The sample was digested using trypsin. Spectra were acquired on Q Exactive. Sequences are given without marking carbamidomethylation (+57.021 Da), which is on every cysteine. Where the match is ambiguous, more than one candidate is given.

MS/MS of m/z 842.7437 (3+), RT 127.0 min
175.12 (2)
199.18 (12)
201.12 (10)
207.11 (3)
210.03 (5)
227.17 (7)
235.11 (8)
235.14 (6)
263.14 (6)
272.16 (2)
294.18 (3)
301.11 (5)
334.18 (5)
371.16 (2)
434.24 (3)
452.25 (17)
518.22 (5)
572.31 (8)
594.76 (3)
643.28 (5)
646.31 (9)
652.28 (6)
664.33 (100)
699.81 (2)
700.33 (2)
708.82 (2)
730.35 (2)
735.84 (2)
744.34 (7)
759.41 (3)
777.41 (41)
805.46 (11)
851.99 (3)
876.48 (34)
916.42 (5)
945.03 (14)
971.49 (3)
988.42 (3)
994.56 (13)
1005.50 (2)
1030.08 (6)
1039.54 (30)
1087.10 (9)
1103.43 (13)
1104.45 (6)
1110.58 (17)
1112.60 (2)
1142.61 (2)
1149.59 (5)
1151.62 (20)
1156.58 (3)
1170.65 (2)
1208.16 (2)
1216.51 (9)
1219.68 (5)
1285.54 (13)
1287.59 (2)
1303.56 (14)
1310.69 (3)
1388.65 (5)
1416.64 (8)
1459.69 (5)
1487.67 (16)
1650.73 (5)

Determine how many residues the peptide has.
Length: 22 residues.

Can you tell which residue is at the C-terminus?
Lysine, symbol K.

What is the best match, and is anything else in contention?
GDQSEWERDISLAYVIPDGTFK (firm, 99%)

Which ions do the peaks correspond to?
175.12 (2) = n/a
199.18 (12) = n/a
201.12 (10) = int IS
207.11 (3) = int AY-CO
210.03 (5) = n/a
227.17 (7) = n/a
235.11 (8) = int AY
235.14 (6) = int YV-CO
263.14 (6) = int YV
272.16 (2) = int SLA
294.18 (3) = y(2)
301.11 (5) = b(3)
334.18 (5) = int AYV
371.16 (2) = int PDGT
434.24 (3) = y(4)-H2O
452.25 (17) = y(4)
518.22 (5) = int PDGTF
572.31 (8) = n/a
594.76 (3) = n/a
643.28 (5) = b(11)-H2O 2+
646.31 (9) = y(6)-H2O
652.28 (6) = b(11) 2+
664.33 (100) = y(6)
699.81 (2) = b(12)-H2O 2+
700.33 (2) = n/a
708.82 (2) = b(12) 2+
730.35 (2) = n/a
735.84 (2) = b(13)-NH3 2+
744.34 (7) = b(13) 2+
759.41 (3) = y(7)-H2O
777.41 (41) = y(7)
805.46 (11) = n/a
851.99 (3) = n/a
876.48 (34) = y(8)
916.42 (5) = n/a
945.03 (14) = n/a
971.49 (3) = n/a
988.42 (3) = b(8)
994.56 (13) = n/a
1005.50 (2) = y(17) 2+
1030.08 (6) = n/a
1039.54 (30) = y(9)
1087.10 (9) = n/a
1103.43 (13) = b(9)
1104.45 (6) = n/a
1110.58 (17) = y(10)
1112.60 (2) = n/a
1142.61 (2) = n/a
1149.59 (5) = n/a
1151.62 (20) = n/a
1156.58 (3) = n/a
1170.65 (2) = n/a
1208.16 (2) = n/a
1216.51 (9) = b(10)
1219.68 (5) = n/a
1285.54 (13) = b(11)-H2O
1287.59 (2) = n/a
1303.56 (14) = b(11)
1310.69 (3) = y(12)
1388.65 (5) = n/a
1416.64 (8) = b(12)
1459.69 (5) = n/a
1487.67 (16) = b(13)
1650.73 (5) = b(14)

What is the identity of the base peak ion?
Ion y(6) is the peak at m/z 664.33: the last 6 residues (PDGTFK), charge 1+.

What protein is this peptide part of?
Anaerobically-induced outer membrane porin OprE (oprE, G3XDA5), residues 398 to 419.

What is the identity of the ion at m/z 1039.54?
The peak at m/z 1039.54 is the ion y(9), which here means the last 9 residues (YVIPDGTFK), charge 1+.